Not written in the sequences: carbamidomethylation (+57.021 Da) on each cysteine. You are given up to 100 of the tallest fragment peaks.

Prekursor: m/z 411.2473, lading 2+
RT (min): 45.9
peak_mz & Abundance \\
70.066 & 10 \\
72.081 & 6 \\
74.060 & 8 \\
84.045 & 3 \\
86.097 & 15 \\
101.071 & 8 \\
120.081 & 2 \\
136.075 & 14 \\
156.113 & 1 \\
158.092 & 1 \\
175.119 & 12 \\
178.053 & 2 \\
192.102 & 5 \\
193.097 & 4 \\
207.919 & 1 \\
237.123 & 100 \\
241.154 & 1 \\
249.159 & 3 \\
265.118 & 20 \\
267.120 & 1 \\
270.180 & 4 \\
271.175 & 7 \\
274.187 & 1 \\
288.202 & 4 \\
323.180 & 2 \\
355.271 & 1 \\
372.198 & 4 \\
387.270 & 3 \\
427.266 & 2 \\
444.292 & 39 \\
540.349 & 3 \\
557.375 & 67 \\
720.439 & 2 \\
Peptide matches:
1. TYLGVIR, probability 0.99
Mods: none
Molecular formula: C38H64N10O10
Calculated mass: 820.4807 Da
Mass error: -0.8 ppm
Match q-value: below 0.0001
Protein: thioredoxin-dependent peroxiredoxin (RAM_39565, A0A9R0UD11)
Taxon: Amycolatopsis mediterranei
Neutral mass: 820.480 Da
Assigned peaks:
  175.119 y1
  288.202 y2
  387.270 y3
  444.292 y4
  557.375 y5
  720.439 y6
  265.118 b2
  158.092 y1-NH3
  271.175 y2-NH3
  427.266 y4-NH3
  540.349 y5-NH3
  74.060 a1
  237.123 a2
  270.180 LGV internal
  72.081 imm(V)
  86.097 imm(L/I)
  136.075 imm(Y)

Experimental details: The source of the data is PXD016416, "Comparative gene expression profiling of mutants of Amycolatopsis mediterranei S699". Sample from Amycolatopsis mediterranei S699. The digest was prepared with trypsin. The measurements were made on Q Exactive.